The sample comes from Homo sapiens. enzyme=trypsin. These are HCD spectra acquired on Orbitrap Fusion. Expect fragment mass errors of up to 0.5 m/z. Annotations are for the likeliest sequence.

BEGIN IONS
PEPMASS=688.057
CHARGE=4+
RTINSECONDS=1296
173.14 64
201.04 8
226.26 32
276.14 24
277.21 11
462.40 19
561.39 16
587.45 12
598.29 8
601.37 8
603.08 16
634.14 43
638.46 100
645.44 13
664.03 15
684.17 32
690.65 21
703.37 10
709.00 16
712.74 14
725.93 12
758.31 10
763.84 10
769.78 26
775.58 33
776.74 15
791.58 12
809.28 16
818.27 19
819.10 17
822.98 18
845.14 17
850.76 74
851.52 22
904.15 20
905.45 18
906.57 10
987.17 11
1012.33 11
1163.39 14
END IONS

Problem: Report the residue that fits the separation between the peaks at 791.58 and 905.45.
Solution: Difference 113.87, in line with asparagine (N) (residue mass 114.04).

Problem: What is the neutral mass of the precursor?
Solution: 2748.199 Da, where the mass equals 4 times (m/z − 1.00728).

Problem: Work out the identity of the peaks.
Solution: 276.14 is y2 | 462.40 is y4 | 561.39 is y5 | 690.65 is y6 | 791.58 is y7 | 905.45 is y8 | 645.44 is y11^2 | 904.15 is y15^2 | 603.08 is y15^3 | 1012.33 is y17^2 | 775.58 is y20^3 | 818.27 is y21^3 | 850.76 is y22^3 | 201.04 is b2 | 598.29 is b6 | 173.14 is a2 | 906.57 is y8+i

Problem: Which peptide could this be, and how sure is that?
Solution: SLPKATETDC(+57.02)NDKC(+57.02)SHNTEVGETR
Conf.: firm, 99%

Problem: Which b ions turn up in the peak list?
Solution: b2 and b6.

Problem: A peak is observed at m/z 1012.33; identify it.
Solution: The peak at m/z 1012.33 is the ion y17^2, which here means the last 17 residues (TDCNDKCSHNTEVGETR), charge 2+.

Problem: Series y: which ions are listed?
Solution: y2, y4, y5, y6, y7, y8, y11, y15, y17, y20, y21 and y22.

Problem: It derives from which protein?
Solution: HMG box transcription factor BBX (BBX, Q8WY36), residues 861 to 884.